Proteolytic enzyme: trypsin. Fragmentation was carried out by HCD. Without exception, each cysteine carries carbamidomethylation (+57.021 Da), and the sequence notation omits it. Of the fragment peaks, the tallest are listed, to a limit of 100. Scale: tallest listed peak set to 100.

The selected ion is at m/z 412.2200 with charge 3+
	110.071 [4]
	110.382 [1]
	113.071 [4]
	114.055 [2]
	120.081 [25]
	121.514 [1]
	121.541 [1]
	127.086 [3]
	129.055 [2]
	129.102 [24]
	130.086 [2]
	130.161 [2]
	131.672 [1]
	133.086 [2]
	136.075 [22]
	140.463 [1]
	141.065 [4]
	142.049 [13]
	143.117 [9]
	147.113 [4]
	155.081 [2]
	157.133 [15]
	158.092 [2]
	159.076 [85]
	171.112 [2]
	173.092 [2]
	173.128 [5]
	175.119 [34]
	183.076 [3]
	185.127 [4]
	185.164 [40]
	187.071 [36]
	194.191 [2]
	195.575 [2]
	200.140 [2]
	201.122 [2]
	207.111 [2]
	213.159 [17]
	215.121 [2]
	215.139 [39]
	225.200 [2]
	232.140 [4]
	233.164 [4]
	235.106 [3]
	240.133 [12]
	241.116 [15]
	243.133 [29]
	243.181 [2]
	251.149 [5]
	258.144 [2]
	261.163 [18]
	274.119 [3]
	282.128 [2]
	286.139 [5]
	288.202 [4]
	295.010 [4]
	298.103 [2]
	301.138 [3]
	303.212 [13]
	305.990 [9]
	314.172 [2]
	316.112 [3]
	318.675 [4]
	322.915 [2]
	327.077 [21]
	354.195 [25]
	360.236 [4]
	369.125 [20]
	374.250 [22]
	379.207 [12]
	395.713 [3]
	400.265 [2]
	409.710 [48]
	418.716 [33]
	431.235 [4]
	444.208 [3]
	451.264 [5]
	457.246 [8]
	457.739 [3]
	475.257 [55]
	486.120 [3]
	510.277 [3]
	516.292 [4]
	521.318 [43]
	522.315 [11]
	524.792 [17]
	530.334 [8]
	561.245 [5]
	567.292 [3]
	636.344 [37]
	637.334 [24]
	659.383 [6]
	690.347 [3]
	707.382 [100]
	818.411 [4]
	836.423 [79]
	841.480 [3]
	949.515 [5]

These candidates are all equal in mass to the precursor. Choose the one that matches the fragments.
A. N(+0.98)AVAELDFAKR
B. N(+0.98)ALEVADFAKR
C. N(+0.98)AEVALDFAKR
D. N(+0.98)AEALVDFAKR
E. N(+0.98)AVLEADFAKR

Option E, N(+0.98)AVLEADFAKR. A count of matched b and y ions gives 12 for A, 11 for B, 10 for C, 10 for D and 16 for E.

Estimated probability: 0.99
Labelled peaks:
707.382 y6
159.076 a2
836.423 y7
475.257 y8(2+)
409.710 y7-H2O(2+)
521.318 y4
185.164 int. VL-CO
215.139 int. LE-CO
636.344 y5
187.071 b2
175.119 y1
418.716 y7(2+)
243.133 int. LE
120.081 Imm-F
354.195 y6(2+)
374.250 y3
261.163 y4(2+)
213.159 int. VL
524.792 y9(2+)
303.212 y2
143.117 int. AV-CO
949.515 y8
286.139 b3
818.411 y7-H2O
318.675 y5(2+)
316.112 int. EAD
200.140 int. AK
298.103 int. EAD-H2O
258.144 a3
314.172 int. LEA
171.112 int. AV
158.092 y1-NH3